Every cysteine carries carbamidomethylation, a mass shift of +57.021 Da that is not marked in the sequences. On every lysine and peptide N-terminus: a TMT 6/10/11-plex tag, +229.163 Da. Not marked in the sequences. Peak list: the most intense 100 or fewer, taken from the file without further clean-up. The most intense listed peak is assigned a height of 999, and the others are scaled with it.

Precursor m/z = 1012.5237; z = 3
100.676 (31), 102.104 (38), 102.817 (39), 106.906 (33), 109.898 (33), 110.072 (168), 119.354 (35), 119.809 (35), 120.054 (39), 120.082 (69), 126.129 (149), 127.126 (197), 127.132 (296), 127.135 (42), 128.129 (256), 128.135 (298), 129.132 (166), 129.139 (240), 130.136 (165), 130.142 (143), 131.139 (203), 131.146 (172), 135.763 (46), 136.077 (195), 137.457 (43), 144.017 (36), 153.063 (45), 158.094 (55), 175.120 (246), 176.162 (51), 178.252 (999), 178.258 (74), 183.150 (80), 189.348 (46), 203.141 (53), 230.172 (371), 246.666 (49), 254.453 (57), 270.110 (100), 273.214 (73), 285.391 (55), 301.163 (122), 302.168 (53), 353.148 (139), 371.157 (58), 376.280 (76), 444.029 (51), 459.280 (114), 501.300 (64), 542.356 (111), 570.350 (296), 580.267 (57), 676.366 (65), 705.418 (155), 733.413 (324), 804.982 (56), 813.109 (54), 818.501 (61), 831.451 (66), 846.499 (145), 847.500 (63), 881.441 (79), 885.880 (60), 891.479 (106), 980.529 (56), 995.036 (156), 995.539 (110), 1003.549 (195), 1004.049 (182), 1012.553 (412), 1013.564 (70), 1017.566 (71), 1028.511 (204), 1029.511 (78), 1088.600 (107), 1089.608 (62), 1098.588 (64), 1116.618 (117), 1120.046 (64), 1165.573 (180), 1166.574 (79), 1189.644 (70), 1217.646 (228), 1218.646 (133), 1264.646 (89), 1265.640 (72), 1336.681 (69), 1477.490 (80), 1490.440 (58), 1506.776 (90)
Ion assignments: y(1) +R = 175.120, y(7) = 881.441, y(8) +F = 1028.511, y(9) +H = 1165.573, y(10) +V = 1264.646, b(4) = 570.350, b(5) +Y = 733.413, b(6) +I = 846.499, b(8) +NG = 1017.566, b(9) +A = 1088.600, b(10) +E = 1217.646, y(1)-NH3 = 158.094, a(4) = 542.356, a(5) = 705.418, a(6) = 818.501, a(10) = 1189.644, internal PGD = 270.110, internal PGDT = 371.157, H immonium = 110.072, F immonium = 120.082, Y immonium = 136.077, tag ion = 230.172, reporter ion = 126.129, reporter ion = 127.126, reporter ion = 127.132, reporter ion = 127.135, reporter ion = 128.129, reporter ion = 128.135, reporter ion = 129.132, reporter ion = 129.139, reporter ion = 130.136, reporter ion = 130.142, reporter ion = 131.139, reporter ion = 131.146, b(6) isotope = 847.500, y(8) isotope = 1029.511, b(9) isotope = 1089.608, y(9) isotope = 1166.574, b(10) isotope = 1218.646, y(10) isotope = 1265.640
Hits: {"SGPVYINGAEPGDTLAVHFESIEFTR": "90%"}
Error: +8.4 ppm
Intensity explained: 56%
Cleavages seen: 11 of 25
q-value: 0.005

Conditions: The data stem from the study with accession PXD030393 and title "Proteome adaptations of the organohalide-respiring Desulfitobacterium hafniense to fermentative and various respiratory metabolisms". organism=Desulfitobacterium hafniense DCB-2. Sample details: strain: DCB-2; material: cells; extract: OFF-Gel peptide fraction; fraction: 02. Protein digestion was performed with trypsin. Fragmentation by HCD; spectra measured on Orbitrap Fusion Lumos.